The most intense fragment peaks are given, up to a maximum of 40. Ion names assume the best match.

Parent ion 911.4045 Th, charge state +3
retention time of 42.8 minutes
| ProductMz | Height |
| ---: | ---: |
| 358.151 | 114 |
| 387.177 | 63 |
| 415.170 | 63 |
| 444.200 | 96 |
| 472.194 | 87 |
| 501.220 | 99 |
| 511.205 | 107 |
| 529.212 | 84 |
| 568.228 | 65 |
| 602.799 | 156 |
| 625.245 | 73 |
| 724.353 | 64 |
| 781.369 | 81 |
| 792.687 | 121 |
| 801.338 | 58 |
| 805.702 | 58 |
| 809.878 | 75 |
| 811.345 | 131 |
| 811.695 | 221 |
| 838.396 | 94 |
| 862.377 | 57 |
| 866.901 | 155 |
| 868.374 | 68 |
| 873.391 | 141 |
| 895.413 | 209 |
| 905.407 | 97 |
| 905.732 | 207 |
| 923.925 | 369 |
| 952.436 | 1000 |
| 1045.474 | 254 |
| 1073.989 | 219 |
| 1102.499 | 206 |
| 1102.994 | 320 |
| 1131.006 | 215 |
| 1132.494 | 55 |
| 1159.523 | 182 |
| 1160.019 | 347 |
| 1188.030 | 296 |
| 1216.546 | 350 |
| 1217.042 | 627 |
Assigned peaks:
- b4, 358.151
- a5, 387.177
- b5, 415.170
- a6, 444.200
- b6, 472.194
- a7, 501.220
- b7-H2O, 511.205
- b7, 529.212
- b8-H2O, 568.228
- y14^2+, 602.799
- b9-H2O, 625.245
- y16^2+, 724.353
- y18^2+, 781.369
- y19^2+, 809.878
- y20^2+, 838.396
- y21^2+, 866.901
- y32^3+, 873.391
- y22^2+, 895.413
- precursor-H2O^3+, 905.407
- precursor-NH3^3+, 905.732
- y23^2+, 923.925
- y24^2+, 952.436
- y25^2+, 1045.474
- y26^2+, 1073.989
- y27^2+, 1102.499
- y27^2+ M+1, 1102.994
- y28^2+, 1131.006
- y29^2+, 1159.523
- y29^2+ M+1, 1160.019
- y30^2+, 1188.030
- y31^2+, 1216.546
- y31^2+ M+1, 1217.042
Putative peptide: GGWGGGGGGWGGGGGGGGGWGGGGGGGR(me2)GGFQGR
Reliability: 0.30
Precursor neutral mass: 2731.192 Da

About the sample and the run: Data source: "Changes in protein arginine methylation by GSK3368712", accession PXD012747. Sample: Homo sapiens. Enzyme: trypsin. Dissociation method: HCD.